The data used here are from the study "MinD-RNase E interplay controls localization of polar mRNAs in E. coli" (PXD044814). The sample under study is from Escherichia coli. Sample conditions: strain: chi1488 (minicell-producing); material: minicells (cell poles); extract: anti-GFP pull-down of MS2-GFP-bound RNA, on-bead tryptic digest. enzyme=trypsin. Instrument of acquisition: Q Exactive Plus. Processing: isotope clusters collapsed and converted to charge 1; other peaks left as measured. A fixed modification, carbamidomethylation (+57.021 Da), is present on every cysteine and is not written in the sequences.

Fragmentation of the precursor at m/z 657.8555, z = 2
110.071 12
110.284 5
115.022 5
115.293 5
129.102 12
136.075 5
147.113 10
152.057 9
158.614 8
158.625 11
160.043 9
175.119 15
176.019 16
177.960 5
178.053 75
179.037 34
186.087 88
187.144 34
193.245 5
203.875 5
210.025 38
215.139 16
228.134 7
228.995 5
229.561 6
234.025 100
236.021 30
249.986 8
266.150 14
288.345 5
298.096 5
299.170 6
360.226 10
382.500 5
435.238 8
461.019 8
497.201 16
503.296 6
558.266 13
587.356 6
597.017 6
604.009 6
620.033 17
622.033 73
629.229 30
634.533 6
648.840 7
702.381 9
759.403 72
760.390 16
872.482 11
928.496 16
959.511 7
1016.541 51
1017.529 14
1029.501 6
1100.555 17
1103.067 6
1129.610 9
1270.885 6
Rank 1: ANLGSLGDQVNVK
Estimated probability: 0.99
PTMs: none; Chemical formula: C55H95N17O20; Calculated monoisotopic mass: 1313.6939 Da; Share of listed intensity explained: 28%; Backbone bonds with an ion: 9 of 12; From protein: Large ribosomal subunit protein bL9 (rplI, P0A7R3); Residues: 10-22; Observed mass: 1313.696 Da; Cleavage: one end was not made by the enzyme
Identified fragments:
110.071 12 unknown
110.284 5 unknown
115.022 5 unknown
115.293 5 unknown
129.102 12 y1-H2O
136.075 5 unknown
147.113 10 y1
152.057 9 unknown
158.614 8 unknown
158.625 11 unknown
160.043 9 unknown
175.119 15 unknown
176.019 16 unknown
177.960 5 unknown
178.053 75 unknown
179.037 34 unknown
186.087 88 b2
187.144 34 unknown
193.245 5 unknown
203.875 5 unknown
210.025 38 unknown
215.139 16 unknown
228.134 7 unknown
228.995 5 unknown
229.561 6 unknown
234.025 100 unknown
236.021 30 unknown
249.986 8 unknown
266.150 14 unknown
288.345 5 unknown
298.096 5 unknown
299.170 6 b3
360.226 10 y3
382.500 5 unknown
435.238 8 unknown
461.019 8 unknown
497.201 16 unknown
503.296 6 unknown
558.266 13 unknown
587.356 6 y5
597.017 6 unknown
604.009 6 unknown
620.033 17 unknown
622.033 73 unknown
629.229 30 unknown
634.533 6 unknown
648.840 7 prec-H2O++
702.381 9 y6
759.403 72 y7
760.390 16 unknown
872.482 11 y8
928.496 16 unknown
959.511 7 y9
1016.541 51 y10
1017.529 14 unknown
1029.501 6 unknown
1100.555 17 unknown
1103.067 6 unknown
1129.610 9 y11
1270.885 6 unknown